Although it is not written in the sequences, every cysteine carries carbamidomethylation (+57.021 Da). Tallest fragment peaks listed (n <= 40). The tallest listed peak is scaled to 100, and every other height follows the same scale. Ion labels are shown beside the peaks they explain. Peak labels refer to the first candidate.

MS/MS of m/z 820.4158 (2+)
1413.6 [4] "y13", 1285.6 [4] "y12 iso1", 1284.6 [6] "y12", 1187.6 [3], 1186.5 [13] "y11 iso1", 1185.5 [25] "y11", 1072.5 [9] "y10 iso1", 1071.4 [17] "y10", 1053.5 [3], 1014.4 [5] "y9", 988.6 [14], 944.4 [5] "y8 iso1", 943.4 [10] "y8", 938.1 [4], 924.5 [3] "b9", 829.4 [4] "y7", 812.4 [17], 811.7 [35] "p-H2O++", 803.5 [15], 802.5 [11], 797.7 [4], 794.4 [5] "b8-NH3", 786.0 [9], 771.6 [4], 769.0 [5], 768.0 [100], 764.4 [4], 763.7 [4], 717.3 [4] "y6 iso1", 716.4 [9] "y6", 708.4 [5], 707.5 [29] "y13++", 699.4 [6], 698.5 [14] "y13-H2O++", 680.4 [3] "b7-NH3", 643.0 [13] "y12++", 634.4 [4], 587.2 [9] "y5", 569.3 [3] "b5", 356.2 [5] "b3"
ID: IIEVNGANIESESHK (prob. 0.99)
Calculated monoisotopic mass: 1638.8213 Da | Precursor mass error: -2.6 ppm | Observed mass: 1638.817 Da | Stretches of unproven order: S11-K15

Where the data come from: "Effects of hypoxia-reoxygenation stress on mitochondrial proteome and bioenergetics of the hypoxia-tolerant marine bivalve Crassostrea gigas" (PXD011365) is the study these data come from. The biological source of the sample is Magallana gigas. Proteins were digested with trypsin. Fragment tolerance: 0.5 m/z.